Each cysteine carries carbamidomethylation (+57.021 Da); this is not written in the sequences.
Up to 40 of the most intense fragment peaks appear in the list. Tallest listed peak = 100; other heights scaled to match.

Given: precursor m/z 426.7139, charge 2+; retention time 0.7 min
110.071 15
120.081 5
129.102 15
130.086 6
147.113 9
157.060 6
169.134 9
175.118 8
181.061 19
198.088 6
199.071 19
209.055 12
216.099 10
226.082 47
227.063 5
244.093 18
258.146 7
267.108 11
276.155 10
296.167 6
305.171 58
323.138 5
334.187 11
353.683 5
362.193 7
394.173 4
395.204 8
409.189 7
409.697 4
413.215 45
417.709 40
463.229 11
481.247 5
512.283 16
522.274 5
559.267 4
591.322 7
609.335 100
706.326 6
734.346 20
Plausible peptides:
1. ENPVHEK | very high, 99%
Calculated monoisotopic mass: 851.4137 Da | Mass error: -0.6 ppm | Share of listed intensity explained: 78% | Bonds covered: 6 of 6 | Observed mass: 851.413 Da | Residues the ladder does not order: none
What each peak is: H immonium = 110.07, y1-H2O = 129.10, y1-NH3 = 130.09, y1 = 147.11, a2 = 216.10, b2-H2O = 226.08, b2-NH3 = 227.06, b2 = 244.09, y2-H2O = 258.15, HE internal = 267.11, y2 = 276.16, y5-H2O 2+ = 296.17, y5 2+ = 305.17, b3-H2O = 323.14, PVH internal = 334.19, y6-NH3 2+ = 353.68, y6 2+ = 362.19, y3-H2O = 395.20, y3 = 413.22, p-H2O 2+ = 417.71, PVHE internal = 463.23, y4 = 512.28, b5-H2O = 559.27, y5-H2O = 591.32, y5 = 609.34

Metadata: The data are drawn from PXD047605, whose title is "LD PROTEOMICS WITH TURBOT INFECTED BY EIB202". Species sampled: Scophthalmus maximus. Recorded for this sample: material: liver lipid droplets; time: 48 hours post-injection; treatment: PBS injection (control). For digestion, trypsin was used. Data were collected with HCD fragmentation on Q Exactive HF.